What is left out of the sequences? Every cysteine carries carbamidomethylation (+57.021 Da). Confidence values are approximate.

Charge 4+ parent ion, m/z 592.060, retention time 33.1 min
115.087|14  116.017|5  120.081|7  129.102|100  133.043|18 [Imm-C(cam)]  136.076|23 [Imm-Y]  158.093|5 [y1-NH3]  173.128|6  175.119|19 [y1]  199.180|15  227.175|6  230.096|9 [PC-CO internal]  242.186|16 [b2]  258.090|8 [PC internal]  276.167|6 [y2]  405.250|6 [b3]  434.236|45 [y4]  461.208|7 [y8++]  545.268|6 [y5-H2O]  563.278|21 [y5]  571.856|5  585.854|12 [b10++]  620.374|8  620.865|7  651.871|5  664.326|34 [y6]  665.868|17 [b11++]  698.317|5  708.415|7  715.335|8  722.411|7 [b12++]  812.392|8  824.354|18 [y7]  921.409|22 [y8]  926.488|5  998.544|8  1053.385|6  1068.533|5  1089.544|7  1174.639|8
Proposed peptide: LKYGQTIRPICLPCTEGTTR at M+1 [0.90]
Protein: Complement factor B (CFB, P00751)
Location: 586-605
Species: Homo sapiens
Order not shown by the fragments: L1-K2, G4-I10, G17-T18

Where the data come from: Organism of origin: Homo sapiens. Sample details: material: peripheral blood mononuclear cell culture supernatant; treatment: untreated control; extract: secreted proteins; method: Q Exactive shotgun proteomics. Proteins were subjected to digestion with trypsin. Fragmented using HCD.